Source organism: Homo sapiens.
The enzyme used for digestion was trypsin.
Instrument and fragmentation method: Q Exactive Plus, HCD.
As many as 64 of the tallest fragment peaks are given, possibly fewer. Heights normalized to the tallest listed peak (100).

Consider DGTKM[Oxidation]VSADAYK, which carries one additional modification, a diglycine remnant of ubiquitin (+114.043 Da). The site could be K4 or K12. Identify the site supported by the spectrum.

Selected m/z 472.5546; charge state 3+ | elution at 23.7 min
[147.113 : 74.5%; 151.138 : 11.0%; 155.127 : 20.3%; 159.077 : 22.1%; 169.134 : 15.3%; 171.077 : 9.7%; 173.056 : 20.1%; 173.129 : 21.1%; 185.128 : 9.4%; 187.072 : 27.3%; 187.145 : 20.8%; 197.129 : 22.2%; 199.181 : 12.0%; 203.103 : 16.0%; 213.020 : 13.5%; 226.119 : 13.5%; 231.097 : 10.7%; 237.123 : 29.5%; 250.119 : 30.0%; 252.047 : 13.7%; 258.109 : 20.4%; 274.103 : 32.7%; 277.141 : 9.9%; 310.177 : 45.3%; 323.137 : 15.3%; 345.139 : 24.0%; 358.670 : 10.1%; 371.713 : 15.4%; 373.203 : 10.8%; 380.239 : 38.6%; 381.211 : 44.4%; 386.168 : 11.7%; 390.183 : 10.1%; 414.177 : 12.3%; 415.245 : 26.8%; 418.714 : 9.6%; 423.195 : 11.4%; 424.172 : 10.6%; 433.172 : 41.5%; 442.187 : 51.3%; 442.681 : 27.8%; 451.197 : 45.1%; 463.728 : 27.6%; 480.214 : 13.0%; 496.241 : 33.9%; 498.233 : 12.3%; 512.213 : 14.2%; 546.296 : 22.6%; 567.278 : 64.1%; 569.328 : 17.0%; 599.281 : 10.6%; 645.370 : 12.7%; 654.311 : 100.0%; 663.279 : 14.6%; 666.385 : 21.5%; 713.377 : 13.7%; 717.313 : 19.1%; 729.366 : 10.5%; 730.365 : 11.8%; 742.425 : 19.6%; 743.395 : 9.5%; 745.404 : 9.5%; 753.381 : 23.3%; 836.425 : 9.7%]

The ion evidence from y1 at 147.113, y5 at 567.278 and y6 at 654.311 matches a modified K4 and not a modification on K12. DGTK[GG]M[Oxidation]VSADAYK, with K4 as the site.

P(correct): 99%
Peak annotations: 147.113 y1, 173.056 b2, 258.109 int ADA, 274.103 b3, 310.177 y2, 323.137 b5-H2O^2+, 345.139 int SADA, 381.211 y3, 496.241 y4, 498.233 b4-H2O, 567.278 y5, 599.281 b5-CH4SO, 654.311 y6, 663.279 b5, 753.381 y7